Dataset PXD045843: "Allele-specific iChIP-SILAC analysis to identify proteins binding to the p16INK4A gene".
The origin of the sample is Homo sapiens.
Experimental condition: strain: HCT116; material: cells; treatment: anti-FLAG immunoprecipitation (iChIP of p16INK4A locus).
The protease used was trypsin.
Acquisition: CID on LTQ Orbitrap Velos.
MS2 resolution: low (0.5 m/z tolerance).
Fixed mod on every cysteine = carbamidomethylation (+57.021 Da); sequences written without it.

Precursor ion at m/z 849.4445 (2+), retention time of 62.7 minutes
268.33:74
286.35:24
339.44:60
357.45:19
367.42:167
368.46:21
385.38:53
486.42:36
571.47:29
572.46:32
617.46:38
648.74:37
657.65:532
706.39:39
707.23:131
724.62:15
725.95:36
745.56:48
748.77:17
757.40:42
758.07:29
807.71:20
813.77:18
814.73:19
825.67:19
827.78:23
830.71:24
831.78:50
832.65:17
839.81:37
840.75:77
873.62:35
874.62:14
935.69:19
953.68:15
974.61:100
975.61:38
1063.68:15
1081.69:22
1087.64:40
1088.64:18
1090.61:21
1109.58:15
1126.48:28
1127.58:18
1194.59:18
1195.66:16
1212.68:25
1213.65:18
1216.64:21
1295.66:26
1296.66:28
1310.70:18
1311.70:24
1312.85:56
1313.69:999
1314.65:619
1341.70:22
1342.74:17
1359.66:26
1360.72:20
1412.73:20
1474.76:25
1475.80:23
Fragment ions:
y3+ +DAK[Label:13C(6)]	339.44
y4+ +F	486.42
y5+ +M	617.46
y6+ +Q	745.56
y7+ +Q	873.62
y8+ +T	974.61
y9+ +L	1087.64
y10+ +E	1216.64
y11+ +P	1313.69
y11++	657.65
y12++ +V	707.23
b3+ +ALT	286.35
b4+ +V	385.38
b9+	953.68
b10+ +Q	1081.69
b11+ +M	1212.68
b12+ +F	1359.66
b13+ +D	1474.76
y11-H2O+	1295.66
y11-NH3+	1296.66
b3-H2O+	268.33
b4-H2O+	367.42
b8-H2O+	807.71
b12-H2O+	1341.70
p-H2O++	840.75
b4-H2O+ iso1	368.46
y7+ iso1	874.62
y8+ iso1	975.61
y9+ iso1	1088.64
b11+ iso1	1213.65
y11+ iso1	1314.65
b12+ iso1	1360.72
b13+ iso1	1475.80
Proposed peptides: {"ALTVPELTQQMFDAK[Label:13C(6)]": "secure, 99%"}
Molecular formula: C69[13C]6H122N18O24S
Monoisotopic mass: 1696.8801 Da
Intensity explained: 81%
Bonds covered: 11 of 14
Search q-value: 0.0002
Observed mass: 1696.874 Da